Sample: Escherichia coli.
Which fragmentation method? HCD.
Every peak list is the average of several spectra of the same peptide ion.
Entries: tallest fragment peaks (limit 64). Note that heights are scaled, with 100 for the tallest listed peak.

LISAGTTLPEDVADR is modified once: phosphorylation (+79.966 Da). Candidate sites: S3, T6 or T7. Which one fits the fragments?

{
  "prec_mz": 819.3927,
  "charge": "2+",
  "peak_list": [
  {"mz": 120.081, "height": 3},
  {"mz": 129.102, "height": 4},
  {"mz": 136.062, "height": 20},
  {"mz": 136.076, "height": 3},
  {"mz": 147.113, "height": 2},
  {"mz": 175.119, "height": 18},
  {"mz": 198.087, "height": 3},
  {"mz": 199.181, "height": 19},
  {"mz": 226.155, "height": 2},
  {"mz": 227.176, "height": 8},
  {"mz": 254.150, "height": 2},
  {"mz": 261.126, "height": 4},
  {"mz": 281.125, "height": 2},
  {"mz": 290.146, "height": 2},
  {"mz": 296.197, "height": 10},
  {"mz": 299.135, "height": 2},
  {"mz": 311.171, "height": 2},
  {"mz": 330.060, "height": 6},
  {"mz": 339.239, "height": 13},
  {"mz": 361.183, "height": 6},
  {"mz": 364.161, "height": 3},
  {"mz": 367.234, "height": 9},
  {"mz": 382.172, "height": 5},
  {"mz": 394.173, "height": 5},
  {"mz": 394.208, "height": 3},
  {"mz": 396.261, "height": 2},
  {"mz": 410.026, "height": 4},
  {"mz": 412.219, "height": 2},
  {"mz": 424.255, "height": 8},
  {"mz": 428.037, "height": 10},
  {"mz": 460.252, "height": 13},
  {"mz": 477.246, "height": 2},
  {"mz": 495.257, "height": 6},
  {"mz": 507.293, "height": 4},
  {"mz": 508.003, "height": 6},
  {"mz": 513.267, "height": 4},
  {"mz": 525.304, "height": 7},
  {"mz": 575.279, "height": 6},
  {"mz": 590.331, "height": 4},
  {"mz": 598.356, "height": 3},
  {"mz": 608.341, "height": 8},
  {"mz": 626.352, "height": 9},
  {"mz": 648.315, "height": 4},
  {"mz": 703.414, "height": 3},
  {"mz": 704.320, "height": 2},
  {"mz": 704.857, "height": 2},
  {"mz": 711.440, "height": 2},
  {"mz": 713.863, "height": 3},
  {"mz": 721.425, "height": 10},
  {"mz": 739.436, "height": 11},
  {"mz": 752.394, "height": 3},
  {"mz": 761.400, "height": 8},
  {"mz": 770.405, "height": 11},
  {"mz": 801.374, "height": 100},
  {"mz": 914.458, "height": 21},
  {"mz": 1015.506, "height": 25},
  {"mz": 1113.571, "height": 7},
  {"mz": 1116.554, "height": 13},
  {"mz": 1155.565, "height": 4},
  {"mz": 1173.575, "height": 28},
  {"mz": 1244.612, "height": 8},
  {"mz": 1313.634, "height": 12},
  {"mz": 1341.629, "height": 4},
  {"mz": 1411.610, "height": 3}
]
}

S3 fits y10 at 1116.554, y11 at 1173.575 and y12 at 1244.612; the alternative, T6, fails to. Localization to S3 is in line with y9 at 1015.506, y10 at 1116.554 and y11 at 1173.575; localization to T7 is not. Localized to S3: LIS[Phospho]AGTTLPEDVADR.

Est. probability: 99%
Fragment ions: [(175.119, "y1"), (199.181, "a2"), (227.176, "b2"), (290.146, "y2"), (296.197, "b3-98"), (361.183, "y3"), (367.234, "b4-98"), (394.173, "b3"), (424.255, "b5-98"), (460.252, "y4"), (525.304, "b6-98"), (575.279, "y5"), (626.352, "b7-98"), (704.320, "y6"), (713.863, "y14-98^2"), (739.436, "b8-98"), (770.405, "prec-98^2"), (801.374, "y7"), (914.458, "y8"), (1015.506, "y9"), (1116.554, "y10"), (1155.565, "y11-18"), (1173.575, "y11"), (1244.612, "y12"), (1313.634, "y13-98"), (1411.610, "y13")]